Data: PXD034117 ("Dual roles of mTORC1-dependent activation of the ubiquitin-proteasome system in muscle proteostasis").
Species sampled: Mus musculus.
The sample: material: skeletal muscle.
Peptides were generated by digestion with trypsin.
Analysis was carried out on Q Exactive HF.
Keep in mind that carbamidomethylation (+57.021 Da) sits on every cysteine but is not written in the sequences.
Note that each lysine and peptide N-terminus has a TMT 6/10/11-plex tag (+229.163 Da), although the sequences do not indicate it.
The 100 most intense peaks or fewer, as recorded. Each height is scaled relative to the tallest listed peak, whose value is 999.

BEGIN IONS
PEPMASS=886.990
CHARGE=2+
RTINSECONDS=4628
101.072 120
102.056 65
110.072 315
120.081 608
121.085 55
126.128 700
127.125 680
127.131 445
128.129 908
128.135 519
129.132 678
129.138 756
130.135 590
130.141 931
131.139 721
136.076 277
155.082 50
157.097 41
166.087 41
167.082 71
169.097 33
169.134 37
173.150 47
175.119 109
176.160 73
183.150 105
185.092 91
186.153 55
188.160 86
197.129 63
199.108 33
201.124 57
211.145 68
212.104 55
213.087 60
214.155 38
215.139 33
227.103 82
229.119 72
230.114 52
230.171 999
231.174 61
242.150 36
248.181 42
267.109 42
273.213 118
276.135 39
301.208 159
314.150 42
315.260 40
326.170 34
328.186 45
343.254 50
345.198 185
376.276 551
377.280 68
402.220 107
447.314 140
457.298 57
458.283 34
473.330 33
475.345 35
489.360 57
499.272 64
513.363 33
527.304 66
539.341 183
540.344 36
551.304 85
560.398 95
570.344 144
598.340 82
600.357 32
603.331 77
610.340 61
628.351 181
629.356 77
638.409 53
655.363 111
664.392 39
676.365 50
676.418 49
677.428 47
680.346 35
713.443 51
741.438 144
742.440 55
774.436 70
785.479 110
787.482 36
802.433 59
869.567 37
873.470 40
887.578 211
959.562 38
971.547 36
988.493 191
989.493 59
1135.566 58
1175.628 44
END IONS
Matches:
1. DGPVGFADFVYK - 0.99
Mods: only the fixed ones; Bonds covered: 11 of 11; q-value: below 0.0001; Observed mass: 1771.965 Da
Assigned peaks: {"376.276": "y1", "539.341": "y2", "638.409": "y3", "785.479": "y4", "971.547": "y6", "1175.628": "y8", "345.198": "b1", "402.220": "b2", "499.272": "b3", "598.340": "b4", "655.363": "b5", "802.433": "b6", "873.470": "b7", "988.493": "b8", "1135.566": "b9", "570.344": "a4", "774.436": "a6", "276.135": "internal GFA", "120.081": "imm F", "136.076": "imm Y", "230.171": "intact tag", "126.128": "reporter", "127.125": "reporter", "127.131": "reporter", "128.129": "reporter", "128.135": "reporter", "129.132": "reporter", "129.138": "reporter", "130.135": "reporter", "130.141": "reporter", "131.139": "reporter", "121.085": "imm F+i", "231.174": "intact tag+i", "377.280": "y1+i", "540.344": "y2+i", "989.493": "b8+i"}